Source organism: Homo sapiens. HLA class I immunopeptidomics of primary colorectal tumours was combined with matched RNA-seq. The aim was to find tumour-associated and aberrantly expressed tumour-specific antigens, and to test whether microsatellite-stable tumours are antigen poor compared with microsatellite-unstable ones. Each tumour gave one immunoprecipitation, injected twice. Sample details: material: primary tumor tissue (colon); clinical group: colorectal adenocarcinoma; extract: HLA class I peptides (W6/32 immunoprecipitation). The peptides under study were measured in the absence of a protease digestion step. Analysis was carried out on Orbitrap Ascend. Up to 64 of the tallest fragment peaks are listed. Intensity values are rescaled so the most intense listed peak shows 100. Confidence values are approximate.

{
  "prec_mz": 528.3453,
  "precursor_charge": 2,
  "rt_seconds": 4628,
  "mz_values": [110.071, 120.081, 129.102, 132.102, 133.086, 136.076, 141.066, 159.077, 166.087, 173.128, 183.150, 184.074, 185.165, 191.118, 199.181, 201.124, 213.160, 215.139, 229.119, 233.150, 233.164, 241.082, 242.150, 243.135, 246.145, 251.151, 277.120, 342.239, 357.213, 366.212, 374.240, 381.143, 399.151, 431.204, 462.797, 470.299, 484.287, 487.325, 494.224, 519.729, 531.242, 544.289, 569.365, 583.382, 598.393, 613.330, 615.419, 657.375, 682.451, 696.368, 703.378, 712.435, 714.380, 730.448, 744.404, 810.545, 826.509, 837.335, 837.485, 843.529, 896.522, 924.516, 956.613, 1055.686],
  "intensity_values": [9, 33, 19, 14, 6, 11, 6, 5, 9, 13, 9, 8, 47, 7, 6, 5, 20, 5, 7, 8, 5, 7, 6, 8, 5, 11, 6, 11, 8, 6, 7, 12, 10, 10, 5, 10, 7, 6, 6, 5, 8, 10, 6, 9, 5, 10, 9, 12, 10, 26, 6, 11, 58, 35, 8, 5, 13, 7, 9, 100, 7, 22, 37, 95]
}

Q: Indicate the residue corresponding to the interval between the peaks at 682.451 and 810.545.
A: They sit 128.094 apart, and that matches lysine (K) (residue mass 128.095).

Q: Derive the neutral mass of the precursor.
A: Subtract 1.00728 from the m/z and multiply the result by 2: 1054.676 Da.

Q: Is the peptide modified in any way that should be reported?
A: No.

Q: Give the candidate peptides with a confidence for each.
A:
1) VLLDKIKNL (prob. 99%)

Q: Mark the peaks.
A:
y1: 132.102
a2: 185.165
b2: 213.160
y2-NH3: 229.119
y2: 246.145
y3-NH3: 357.213
y3: 374.240
b8++: 462.797
y4-NH3: 470.299
y4: 487.325
b5: 569.365
y5-NH3: 598.393
y5: 615.419
b6: 682.451
y6-H2O: 712.435
y6: 730.448
b7: 810.545
y7-NH3: 826.509
y7: 843.529
y8: 956.613
prec: 1055.686

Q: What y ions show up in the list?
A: y1, y2, y3, y4, y5, y6, y7 and y8.

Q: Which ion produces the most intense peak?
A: m/z 843.529 is labelled y7, which refers to the last 7 residues (LDKIKNL), charge 1+.

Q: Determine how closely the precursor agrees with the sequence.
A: theoretical_mz=528.3448; error=+1.0 ppm.

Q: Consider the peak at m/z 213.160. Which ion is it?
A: Peak at m/z 213.160, assigned b2: the first 2 residues (VL), charge 1+.